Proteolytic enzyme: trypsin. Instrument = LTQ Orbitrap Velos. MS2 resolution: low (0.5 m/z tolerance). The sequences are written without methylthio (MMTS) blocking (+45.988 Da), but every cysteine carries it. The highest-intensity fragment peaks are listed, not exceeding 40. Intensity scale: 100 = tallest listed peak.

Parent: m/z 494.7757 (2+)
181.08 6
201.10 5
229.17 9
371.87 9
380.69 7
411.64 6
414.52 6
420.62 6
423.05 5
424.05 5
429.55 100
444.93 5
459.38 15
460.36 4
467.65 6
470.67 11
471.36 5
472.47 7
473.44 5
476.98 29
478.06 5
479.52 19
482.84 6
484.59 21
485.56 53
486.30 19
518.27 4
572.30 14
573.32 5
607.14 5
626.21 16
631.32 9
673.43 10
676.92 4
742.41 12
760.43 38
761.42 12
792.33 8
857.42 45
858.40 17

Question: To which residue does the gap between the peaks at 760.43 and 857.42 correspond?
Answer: Peak-to-peak difference 96.99; matches proline (P), residue mass 97.05.

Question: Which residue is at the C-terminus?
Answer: It is lysine (K).

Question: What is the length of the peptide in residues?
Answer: 9 residues long.

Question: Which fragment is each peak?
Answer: y4+ at 459.38 | y5+ at 572.30 | y6+ at 673.43 | y7+ at 760.43 | y7++ at 380.69 | y8+ at 857.42 | y8++ at 429.55 | b2+ at 229.17 | y7-H2O+ at 742.41 | y7-H2O++ at 371.87 | a2+ at 201.10 | parent-H2O++ at 485.56 | y4+ iso1 at 460.36 | y7+ iso1 at 761.42 | y8+ iso1 at 858.40

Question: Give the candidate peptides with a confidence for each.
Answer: MPSTLAQLK
Probability: 90%

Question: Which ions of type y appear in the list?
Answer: y4, y5, y6, y7 and y8.